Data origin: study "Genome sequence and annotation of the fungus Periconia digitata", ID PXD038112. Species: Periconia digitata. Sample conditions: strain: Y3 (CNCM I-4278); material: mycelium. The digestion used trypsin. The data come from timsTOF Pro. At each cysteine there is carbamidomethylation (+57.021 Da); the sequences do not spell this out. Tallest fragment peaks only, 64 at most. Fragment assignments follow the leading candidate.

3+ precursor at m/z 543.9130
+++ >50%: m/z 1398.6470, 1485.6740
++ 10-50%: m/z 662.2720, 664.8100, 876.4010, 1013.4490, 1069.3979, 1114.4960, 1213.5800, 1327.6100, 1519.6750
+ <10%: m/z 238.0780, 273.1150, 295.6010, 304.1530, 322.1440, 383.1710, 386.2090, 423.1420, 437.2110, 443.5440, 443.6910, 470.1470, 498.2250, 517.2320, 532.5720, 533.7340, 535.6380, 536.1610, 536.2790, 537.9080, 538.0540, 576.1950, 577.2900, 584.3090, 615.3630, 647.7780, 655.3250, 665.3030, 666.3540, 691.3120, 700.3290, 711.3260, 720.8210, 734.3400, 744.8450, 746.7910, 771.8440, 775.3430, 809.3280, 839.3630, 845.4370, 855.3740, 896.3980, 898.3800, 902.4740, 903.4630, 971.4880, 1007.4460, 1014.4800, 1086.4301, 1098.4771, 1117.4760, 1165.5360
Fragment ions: 304.1530 [y2+]; 662.2720 [y5+]; 775.3430 [y6+]; 876.4010 [y7+]; 1013.4490 [y8+]; 1114.4960 [y9+]; 1213.5800 [y10+]; 1327.6100 [y11+]; 1398.6470 [y12+]; 1485.6740 [y13+]; 855.3740 [b9+]; 691.3120 [y12-NH3++]; 734.3400 [y13-H2O++]; 498.2250 [b6-H2O+]; 537.9080 [p-H2O+++]; 273.1150 [internal-SAN]
Best candidate: GSSANVTHTINEDER (99%)
Mods: none; Monoisotopic mass: 1628.7390 Da; Error: -13.4 ppm; Matched intensity: 56%; Bond coverage: 10 of 14; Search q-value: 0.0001; Species: Periconia digitata; Cleavage: one end was not made by the enzyme